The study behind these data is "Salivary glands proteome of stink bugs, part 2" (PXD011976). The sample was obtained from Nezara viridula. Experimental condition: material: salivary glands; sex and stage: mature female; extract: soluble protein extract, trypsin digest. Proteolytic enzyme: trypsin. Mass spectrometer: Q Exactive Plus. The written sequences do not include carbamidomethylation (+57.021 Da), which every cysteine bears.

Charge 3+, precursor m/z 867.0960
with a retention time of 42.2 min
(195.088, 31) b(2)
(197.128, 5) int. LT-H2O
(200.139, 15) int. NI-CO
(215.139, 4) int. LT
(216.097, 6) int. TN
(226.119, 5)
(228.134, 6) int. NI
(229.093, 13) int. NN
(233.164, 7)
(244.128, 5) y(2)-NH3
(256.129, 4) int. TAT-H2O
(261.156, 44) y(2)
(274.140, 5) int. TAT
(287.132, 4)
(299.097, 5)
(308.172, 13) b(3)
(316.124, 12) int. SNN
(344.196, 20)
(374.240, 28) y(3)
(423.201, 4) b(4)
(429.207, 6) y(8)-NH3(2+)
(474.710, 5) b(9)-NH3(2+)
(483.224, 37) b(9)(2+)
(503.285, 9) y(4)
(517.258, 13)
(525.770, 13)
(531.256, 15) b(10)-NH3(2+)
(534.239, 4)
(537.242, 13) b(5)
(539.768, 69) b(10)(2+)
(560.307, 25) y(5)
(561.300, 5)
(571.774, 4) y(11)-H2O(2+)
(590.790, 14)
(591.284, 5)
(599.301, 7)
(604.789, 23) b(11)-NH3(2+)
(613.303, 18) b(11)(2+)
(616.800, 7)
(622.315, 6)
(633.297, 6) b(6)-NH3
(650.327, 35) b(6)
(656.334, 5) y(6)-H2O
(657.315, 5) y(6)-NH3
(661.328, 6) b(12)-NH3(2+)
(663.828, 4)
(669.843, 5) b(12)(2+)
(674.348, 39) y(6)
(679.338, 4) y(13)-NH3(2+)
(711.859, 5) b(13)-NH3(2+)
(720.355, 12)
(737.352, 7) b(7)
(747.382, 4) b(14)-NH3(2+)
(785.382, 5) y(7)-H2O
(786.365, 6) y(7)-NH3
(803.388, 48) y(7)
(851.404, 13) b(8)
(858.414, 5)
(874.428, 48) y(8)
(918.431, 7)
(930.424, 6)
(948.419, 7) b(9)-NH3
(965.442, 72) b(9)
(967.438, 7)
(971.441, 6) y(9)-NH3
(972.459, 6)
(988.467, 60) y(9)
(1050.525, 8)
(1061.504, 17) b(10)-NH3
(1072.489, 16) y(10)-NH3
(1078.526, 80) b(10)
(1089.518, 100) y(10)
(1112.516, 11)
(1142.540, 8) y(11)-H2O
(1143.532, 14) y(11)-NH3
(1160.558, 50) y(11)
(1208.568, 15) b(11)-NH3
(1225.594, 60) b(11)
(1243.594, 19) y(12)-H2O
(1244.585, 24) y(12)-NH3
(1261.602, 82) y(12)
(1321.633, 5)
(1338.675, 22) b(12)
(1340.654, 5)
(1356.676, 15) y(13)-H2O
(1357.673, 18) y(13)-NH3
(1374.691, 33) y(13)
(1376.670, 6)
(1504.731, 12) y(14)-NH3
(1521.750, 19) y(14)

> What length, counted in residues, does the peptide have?
The peptide has 24 residues.

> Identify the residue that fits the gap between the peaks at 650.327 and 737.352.
Peak-to-peak difference 87.025; matches serine (S), residue mass 87.032.

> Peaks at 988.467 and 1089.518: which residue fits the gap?
The separation is 101.051, consistent with threonine (T) at residue mass 101.048.

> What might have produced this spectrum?
- GHLDNISNNLFLTATNAENGELNK | confident, 99%

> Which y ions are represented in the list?
y2, y3, y4, y5, y6, y7, y8, y9, y10, y11, y12, y13 and y14.